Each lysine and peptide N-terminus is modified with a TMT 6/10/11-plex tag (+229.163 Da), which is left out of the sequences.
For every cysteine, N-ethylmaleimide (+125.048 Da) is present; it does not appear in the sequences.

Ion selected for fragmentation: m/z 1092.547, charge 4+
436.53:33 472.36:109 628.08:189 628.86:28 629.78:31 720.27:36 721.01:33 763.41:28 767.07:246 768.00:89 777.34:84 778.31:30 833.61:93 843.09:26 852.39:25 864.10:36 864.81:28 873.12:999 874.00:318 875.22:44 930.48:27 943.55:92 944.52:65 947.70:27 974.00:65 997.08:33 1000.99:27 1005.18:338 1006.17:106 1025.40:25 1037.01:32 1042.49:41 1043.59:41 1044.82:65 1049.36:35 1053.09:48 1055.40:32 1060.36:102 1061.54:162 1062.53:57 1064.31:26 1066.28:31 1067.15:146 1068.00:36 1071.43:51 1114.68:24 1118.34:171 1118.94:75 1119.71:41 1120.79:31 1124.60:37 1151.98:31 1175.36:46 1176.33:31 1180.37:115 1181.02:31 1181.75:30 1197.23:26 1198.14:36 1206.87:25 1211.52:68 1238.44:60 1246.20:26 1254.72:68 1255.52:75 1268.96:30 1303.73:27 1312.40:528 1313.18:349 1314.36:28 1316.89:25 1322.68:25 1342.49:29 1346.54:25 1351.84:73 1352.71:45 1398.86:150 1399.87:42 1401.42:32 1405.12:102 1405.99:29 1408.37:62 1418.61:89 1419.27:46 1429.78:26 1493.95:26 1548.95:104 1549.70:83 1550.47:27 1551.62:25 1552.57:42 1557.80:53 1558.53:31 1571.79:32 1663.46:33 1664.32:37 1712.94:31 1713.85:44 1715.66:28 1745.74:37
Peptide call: IMRPTDVPDQGLLCDLLWSDPDKDVQGWGENDR [0.99]
PTMs: only the fixed ones; Elemental formula: C185[13C]8H298N48[15N]2O61S2; Theoretical neutral mass: 4366.1404 Da; Bond coverage: 10 of 32; Taxon: Mus musculus; Observed mass: 4366.159 Da; Order taken from the database: I1-D6, P8-D9, Q10-L12, L13-D15, W18-D20, P21-D22, K23-D24, V25-R33
What each peak is: 472.36 is b6++, 628.08 is b9++, 767.07 is y11++, 777.34 is b12++, 833.61 is b13++ or y7, 873.12 is y13++, 943.55 is b6, 944.52 is b6 isotope, 1005.18 is b15++, 1060.36 is y9, 1061.54 is b16++, 1067.15 is y16++, 1118.34 is b17++, 1180.37 is y18++, 1312.40 is b20++, 1408.37 is y21++, 1418.61 is b22++, 1663.46 is y26++, 1712.94 is y27++

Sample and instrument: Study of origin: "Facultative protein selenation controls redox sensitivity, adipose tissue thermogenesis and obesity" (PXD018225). Species sampled: Mus musculus. Peptides were produced with trypsin as the protease. Instrument: LTQ Orbitrap Velos; fragmentation: CID. Fragment m/z values are accurate only to about 0.5.